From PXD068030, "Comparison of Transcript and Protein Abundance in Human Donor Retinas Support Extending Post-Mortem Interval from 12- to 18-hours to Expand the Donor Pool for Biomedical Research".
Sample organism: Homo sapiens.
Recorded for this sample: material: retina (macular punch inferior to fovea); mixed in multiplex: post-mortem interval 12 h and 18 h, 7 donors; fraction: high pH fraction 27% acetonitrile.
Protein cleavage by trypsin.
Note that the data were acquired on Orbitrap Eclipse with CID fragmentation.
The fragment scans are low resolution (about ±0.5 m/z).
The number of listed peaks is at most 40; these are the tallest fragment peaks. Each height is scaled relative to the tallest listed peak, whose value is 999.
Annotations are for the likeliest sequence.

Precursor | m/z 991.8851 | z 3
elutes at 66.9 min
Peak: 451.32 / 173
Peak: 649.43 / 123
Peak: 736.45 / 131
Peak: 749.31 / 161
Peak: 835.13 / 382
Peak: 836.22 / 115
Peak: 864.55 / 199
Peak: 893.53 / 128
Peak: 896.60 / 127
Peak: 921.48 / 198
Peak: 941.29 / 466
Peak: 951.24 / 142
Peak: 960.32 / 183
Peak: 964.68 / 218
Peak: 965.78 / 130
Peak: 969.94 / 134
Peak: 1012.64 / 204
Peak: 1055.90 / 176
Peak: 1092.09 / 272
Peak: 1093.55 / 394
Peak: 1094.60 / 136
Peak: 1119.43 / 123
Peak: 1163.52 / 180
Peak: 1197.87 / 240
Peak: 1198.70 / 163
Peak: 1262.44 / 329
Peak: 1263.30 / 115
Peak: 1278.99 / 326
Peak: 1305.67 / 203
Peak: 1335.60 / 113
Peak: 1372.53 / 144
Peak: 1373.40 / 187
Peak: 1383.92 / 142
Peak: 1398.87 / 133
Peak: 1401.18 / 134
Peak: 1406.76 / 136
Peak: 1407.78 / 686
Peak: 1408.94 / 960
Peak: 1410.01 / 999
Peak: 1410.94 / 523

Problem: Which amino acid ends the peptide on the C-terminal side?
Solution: Lysine [K].

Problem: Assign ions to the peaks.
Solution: 451.32: y1 +K[TMTpro] | 1012.64: y3 +K[TMTpro]E | 1383.92: y6 +EEI | 835.13: y9^2 +TAI | 941.29: y11^2 +PD | 1055.90: y14^2 +GAT | 1119.43: y16^2 +GA | 1163.52: y17^2 +S | 1278.99: y19^2 +C[Carbamidomethyl]A | 649.43: b3 +[TMTpro]-LC[Carbamidomethyl]A | 736.45: b4 +S | 864.55: b6 +GA | 921.48: b7 +G | 1093.55: b9 +AT | 1305.67: b11 +PD | 1406.76: b12 +T | 1197.87: b18^2 | 1262.44: b19^2 +E | 893.53: a7 | 1094.60: b9 iso1

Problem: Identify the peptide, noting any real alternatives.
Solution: [TMTpro]-LC[Carbamidomethyl]ASGAGATPDTAIEEIK[TMTpro]EK[TMTpro]
Certainty: secure
Close rivals: none close

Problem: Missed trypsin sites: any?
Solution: 1 missed: after K18.

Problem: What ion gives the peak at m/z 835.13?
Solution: m/z 835.13 is y9^2: the last 9 residues (TAIEEIKEK), charge 2+.